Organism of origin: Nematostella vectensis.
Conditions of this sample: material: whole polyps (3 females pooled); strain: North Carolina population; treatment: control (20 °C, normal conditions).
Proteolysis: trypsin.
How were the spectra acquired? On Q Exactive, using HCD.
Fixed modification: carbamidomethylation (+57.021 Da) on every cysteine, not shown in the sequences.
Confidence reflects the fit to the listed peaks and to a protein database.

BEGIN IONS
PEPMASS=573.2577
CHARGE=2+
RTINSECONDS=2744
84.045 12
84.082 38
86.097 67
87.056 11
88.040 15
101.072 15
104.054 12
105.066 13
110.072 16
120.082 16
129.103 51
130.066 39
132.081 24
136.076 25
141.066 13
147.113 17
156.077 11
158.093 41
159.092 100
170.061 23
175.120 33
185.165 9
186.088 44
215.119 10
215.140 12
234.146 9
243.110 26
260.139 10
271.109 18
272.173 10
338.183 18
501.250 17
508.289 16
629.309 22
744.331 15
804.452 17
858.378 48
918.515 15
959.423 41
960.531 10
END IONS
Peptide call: WTNDQYYR
Estimated probability: 99%
Runners-up: nothing close
PTMs: none | Calculated mass: 1144.4938 Da | Error: +6.2 ppm | Backbone bonds with an ion: 7 of 7 | Protein match: Tudor domain-containing protein (NEMVEDRAFT_v1g247841, A7SWQ8) | Protein's organism: Nematostella vectensis | Order not shown by the fragments: none
Fragment ions:
m/z 159.09: immonium W
m/z 858.38: y6
m/z 158.09: y1-NH3
m/z 959.42: y7
m/z 175.12: y1
m/z 136.08: immonium Y
m/z 629.31: y4
m/z 338.18: y2
m/z 501.25: y3
m/z 744.33: y5
m/z 88.04: immonium D
m/z 101.07: immonium Q
m/z 84.05: immonium Q-NH3
m/z 87.06: immonium N
m/z 260.14: a2